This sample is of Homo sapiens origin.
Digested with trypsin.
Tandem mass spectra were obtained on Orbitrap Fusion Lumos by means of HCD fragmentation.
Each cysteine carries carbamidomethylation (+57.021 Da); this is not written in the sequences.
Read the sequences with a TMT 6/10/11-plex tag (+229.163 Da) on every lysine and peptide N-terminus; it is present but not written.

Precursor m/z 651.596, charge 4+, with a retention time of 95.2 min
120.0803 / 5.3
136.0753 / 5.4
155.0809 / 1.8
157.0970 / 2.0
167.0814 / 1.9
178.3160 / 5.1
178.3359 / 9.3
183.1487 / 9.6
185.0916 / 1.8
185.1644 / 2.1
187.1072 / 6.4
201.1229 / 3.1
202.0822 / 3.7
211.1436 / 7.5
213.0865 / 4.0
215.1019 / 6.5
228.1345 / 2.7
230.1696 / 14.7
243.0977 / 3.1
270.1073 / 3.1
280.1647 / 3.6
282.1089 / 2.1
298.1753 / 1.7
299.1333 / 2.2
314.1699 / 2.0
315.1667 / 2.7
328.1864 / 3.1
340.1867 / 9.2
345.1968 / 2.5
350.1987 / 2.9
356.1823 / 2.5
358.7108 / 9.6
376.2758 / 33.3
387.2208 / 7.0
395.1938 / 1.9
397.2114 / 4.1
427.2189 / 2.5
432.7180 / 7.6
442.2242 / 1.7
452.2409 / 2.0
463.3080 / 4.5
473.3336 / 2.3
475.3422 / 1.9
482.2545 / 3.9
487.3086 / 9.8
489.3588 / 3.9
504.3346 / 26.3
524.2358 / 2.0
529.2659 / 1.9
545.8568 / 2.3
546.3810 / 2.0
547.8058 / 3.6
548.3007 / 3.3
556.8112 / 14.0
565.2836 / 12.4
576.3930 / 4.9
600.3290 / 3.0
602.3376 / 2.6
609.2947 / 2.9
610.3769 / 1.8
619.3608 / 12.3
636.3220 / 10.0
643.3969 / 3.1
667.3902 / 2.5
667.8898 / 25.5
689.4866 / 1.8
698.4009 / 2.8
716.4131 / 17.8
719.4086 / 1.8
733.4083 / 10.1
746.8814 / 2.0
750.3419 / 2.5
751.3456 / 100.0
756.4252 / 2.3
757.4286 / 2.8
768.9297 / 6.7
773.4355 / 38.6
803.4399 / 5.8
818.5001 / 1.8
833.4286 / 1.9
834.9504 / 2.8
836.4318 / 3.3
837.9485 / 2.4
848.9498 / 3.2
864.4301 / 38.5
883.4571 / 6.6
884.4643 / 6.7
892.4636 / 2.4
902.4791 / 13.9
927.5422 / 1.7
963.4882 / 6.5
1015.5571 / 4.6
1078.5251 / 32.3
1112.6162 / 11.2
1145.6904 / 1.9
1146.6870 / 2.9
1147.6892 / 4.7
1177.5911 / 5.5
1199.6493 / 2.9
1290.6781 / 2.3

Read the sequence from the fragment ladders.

Neutral mass 2602.355 Da (precursor m/z 651.596, 4+).

y series, read from the C-terminus, starting from water plus a proton (19.018):
y1 376.2758: +357.2580 = K(+229.16)
y2 504.3346: +128.0588 = Q
y3 619.3608: +115.0262 = D
y4 716.4131: +97.0523 = P
y5 773.4355: +57.0224 = G
y6 902.4791: +129.0436 = E
y7 1015.5571: +113.0780 = L/I
y8 1112.6162: +97.0591 = P
y9 1199.6493: +87.0331 = S
Remainder from the last y ion to MH+: 1403.71 = a gap, left open

Reading from the N-terminal end, the b series starts at a proton (1.007):
b1 345.1968: +344.1895 = D with the terminal +229.16
b3 565.2836: +220.0868 = a gap, perhaps G + Y
b4 636.3220: +71.0384 = A
b5 751.3456: +115.0236 = D
b6 864.4301: +113.0845 = L/I
b8 1078.5251: +214.0950 = a gap, perhaps D + V
b9 1177.5911: +99.0660 = V
b10 1290.6781: +113.0870 = L/I

Between the cleavages of b 1290.6781 and y 1199.6493, by the precursor mass: 114.04 = N

What the steps support is D{220.0868}ADL{214.0950}VLNSPLEGPDQK; they leave the rest open. L stands for leucine or isoleucine, which have the same mass.

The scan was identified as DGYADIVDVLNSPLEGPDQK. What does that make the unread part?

Gap 220.0868 -> GY (220.085)
Gap 214.0950 -> VD (214.095)
The whole peptide comes to 2602.353 Da, against 2602.355 measured.

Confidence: 0.99
Assignments:
m/z 376.28: y1 +K
m/z 504.33: y2 +Q
m/z 619.36: y3 +D
m/z 716.41: y4 +P
m/z 358.71: y4++
m/z 773.44: y5 +G
m/z 387.22: y5++
m/z 902.48: y6 +E
m/z 1015.56: y7 +L
m/z 1112.62: y8 +P
m/z 556.81: y8++
m/z 1199.65: y9 +S
m/z 600.33: y9++
m/z 345.20: b1 +D
m/z 565.28: b3 +GY
m/z 636.32: b4 +A
m/z 751.35: b5 +D
m/z 864.43: b6 +I
m/z 1078.53: b8 +VD
m/z 1177.59: b9 +V
m/z 1290.68: b10 +L
m/z 487.31: y2-NH3
m/z 602.34: y3-NH3
m/z 698.40: y4-H2O
m/z 350.20: y4-NH3++
m/z 884.46: y6-H2O
m/z 547.81: y8-H2O++
m/z 548.30: y8-NH3++
m/z 836.43: a6
m/z 155.08: int(GP)
m/z 157.10: int(SP-CO)
m/z 167.08: int(SP-H2O)
m/z 183.15: int(PL-CO)
m/z 185.09: int(SP)
m/z 187.11: int(VD-CO)
m/z 202.08: int(NS)
m/z 211.14: int(PL)
m/z 213.09: int(PD)
m/z 215.10: int(VD)
m/z 228.13: int(LN)
m/z 270.11: int(GPD)
m/z 280.16: int(SPL-H2O)
m/z 298.18: int(SPL)
m/z 299.13: int(NSP)
m/z 314.17: int(VDV)
m/z 315.17: int(LNS)
m/z 328.19: int(DIV)
m/z 340.19: int(PLE)
m/z 397.21: int(PLEG)
m/z 427.22: int(SPLE)
m/z 136.08: Imm-Y
m/z 230.17: whole tag